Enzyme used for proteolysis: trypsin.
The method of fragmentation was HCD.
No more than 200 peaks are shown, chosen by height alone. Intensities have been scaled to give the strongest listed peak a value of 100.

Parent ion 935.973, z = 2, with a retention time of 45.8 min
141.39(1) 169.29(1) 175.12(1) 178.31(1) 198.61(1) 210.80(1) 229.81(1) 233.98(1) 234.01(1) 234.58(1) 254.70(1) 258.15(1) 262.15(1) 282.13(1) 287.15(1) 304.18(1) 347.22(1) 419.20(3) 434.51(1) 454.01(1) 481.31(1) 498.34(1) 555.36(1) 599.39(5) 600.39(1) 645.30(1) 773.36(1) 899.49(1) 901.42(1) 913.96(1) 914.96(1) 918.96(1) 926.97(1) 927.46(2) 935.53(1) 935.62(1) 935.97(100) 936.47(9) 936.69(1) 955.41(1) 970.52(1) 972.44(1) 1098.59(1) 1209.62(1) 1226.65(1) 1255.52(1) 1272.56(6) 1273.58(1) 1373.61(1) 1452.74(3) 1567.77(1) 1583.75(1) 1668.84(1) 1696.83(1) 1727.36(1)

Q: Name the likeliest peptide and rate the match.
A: FRDPEQQAANDTPLIR
Confidence: 99%

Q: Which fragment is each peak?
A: 175.12: y1, 287.15: b2-NH3, 304.18: b2, 419.20: b3, 481.31: y4-NH3, 498.34: y4, 599.39: y5, 600.39: y5 M+1, 645.30: b5, 773.36: b6, 899.49: y8, 901.42: b7, 926.97: p-H2O²⁺, 927.46: p-NH3²⁺, 935.97: p²⁺, 936.47: p²⁺ M+1, 970.52: y9, 1098.59: y10, 1209.62: y11-NH3, 1226.65: y11, 1255.52: b11-NH3, 1272.56: b11, 1373.61: b12, 1452.74: y13, 1567.77: y14, 1583.75: b14, 1668.84: a15, 1696.83: b15

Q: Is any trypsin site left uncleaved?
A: missed=1; after R2.